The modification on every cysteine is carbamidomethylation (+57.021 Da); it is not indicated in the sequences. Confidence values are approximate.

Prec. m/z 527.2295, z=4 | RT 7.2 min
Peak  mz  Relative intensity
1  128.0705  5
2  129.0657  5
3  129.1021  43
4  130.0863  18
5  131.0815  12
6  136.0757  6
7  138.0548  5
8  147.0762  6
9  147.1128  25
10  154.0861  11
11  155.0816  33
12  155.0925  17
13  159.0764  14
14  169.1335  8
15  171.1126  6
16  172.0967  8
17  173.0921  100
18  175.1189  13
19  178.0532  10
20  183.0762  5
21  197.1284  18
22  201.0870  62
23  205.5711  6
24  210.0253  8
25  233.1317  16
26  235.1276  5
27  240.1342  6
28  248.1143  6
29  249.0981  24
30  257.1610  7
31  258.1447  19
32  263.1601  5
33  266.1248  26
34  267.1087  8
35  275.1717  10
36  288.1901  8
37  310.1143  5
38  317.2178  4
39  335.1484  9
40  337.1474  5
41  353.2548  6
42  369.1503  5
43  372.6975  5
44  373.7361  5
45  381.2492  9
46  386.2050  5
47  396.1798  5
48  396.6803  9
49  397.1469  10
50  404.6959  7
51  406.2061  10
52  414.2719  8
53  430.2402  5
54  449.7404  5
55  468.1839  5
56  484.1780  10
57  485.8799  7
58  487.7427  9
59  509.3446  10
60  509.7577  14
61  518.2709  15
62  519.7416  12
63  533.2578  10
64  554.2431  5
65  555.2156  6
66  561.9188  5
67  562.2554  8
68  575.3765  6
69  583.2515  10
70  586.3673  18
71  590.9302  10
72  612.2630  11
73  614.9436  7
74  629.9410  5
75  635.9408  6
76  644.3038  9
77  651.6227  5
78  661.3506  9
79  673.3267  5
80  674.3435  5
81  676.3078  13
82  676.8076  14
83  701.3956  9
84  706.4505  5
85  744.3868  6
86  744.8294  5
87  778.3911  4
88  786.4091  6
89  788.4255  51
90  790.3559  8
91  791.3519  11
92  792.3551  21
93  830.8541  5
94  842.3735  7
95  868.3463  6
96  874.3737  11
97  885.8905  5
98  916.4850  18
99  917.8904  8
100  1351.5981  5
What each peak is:
147.1128 → y1
275.1717 → y2
533.2578 → y4
661.3506 → y5
404.6959 → y6(2+)
519.7416 → y8(2+)
1351.5981 → y11
676.3078 → y11(2+)
744.8294 → y12(2+)
830.8541 → y14(2+)
554.2431 → y14(3+)
874.3737 → y15(2+)
583.2515 → y15(3+)
917.8904 → y16(2+)
612.2630 → y16(3+)
635.9408 → y17(3+)
201.0870 → b2
129.1021 → y1-H2O
130.0863 → y1-NH3
257.1610 → y2-H2O
258.1447 → y2-NH3
386.2050 → y3-H2O
744.3868 → y6-CH4SO
791.3519 → y6-NH3
372.6975 → y6-CH4SO(2+)
396.1798 → y6-NH3(2+)
487.7427 → y8-CH4SO(2+)
644.3038 → y11-CH4SO(2+)
842.3735 → y15-CH4SO(2+)
885.8905 → y16-CH4SO(2+)
183.0762 → b2-H2O
173.0921 → a2
310.1143 → int GDH
397.1469 → int SGDH
676.8076 → y11(2+) M+1
Sequences that fit:
1. AEASSGDHPTDTEM(+15.99)KEEQK (prob. 99%)
Chemical formula: C83H132N24O38S; Intensity explained: 44%; Bonds covered: 12 of 18; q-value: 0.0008; Protein: Peptidyl-prolyl cis-trans isomerase FKBP4 (FKBP4, Q02790); Position in protein: 427-445; Residues whose order the peaks leave open: A1-E2, G6-D7, P9-D11, T12-E13

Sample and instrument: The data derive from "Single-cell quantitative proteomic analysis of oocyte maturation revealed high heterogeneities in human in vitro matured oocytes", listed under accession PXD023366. The sample was prepared from Homo sapiens. The sample: material: oocyte (single cell); time: metaphase II; treatment: in vivo maturation. Protein cleavage by trypsin. Acquisition: HCD on Q Exactive HF.